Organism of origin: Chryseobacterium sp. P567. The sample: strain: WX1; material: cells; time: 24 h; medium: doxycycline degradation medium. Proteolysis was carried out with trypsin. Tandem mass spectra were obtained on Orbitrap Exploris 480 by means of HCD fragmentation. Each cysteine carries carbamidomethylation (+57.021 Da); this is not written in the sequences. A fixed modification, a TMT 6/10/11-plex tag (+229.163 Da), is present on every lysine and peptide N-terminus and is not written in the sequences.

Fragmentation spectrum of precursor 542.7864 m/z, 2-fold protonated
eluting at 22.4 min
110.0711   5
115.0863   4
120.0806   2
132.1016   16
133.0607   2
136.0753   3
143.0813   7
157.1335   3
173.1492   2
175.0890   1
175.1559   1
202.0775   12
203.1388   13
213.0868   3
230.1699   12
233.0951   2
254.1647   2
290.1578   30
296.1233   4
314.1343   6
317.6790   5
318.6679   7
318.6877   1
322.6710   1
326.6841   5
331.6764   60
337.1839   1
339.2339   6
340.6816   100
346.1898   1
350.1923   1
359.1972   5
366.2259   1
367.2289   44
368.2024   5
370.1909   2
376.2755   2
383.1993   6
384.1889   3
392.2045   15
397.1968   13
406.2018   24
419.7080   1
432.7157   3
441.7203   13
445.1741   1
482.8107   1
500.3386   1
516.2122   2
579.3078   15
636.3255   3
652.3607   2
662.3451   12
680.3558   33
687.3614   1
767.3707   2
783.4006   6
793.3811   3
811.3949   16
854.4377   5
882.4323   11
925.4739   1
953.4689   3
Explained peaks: 132.1016 [y1 +I]; 203.1388 [y2 +A]; 367.2289 [b1 +H]; 579.3078 [b3 +PD]; 680.3558 [b4 +T]; 340.6816 [b4++]; 811.3949 [b5 +M]; 406.2018 [b5++]; 882.4323 [b6 +A]; 441.7203 [b6++]; 953.4689 [b7 +A]; 662.3451 [b4-H2O]; 331.6764 [b4-H2O++]; 793.3811 [b5-H2O]; 397.1968 [b5-H2O++]; 432.7157 [b6-H2O++]; 339.2339 [a1]; 652.3607 [a4]; 783.4006 [a5]; 854.4377 [a6]; 925.4739 [a7]; 115.0863 [internal-AA-CO]; 143.0813 [internal-AA]; 213.0868 [internal-PD]; 233.0951 [internal-TM]; 296.1233 [internal-PDT-H2O]; 314.1343 [internal-PDT]; 445.1741 [internal-PDTM]; 516.2122 [internal-PDTMA]; 110.0711 [Imm-H]; 230.1699 [tag ion]
ID: HPDTMAAI
Estimated confidence: very high, 98%
PTMs: only the fixed ones; Elemental formula: C44[13C]4H78N11[15N]O14S; Mass error: -0.3 ppm; Explained intensity: 77%; Cleavages seen: 6 of 7; Precursor neutral mass: 1083.558 Da; Residues the ladder does not order: P2-D3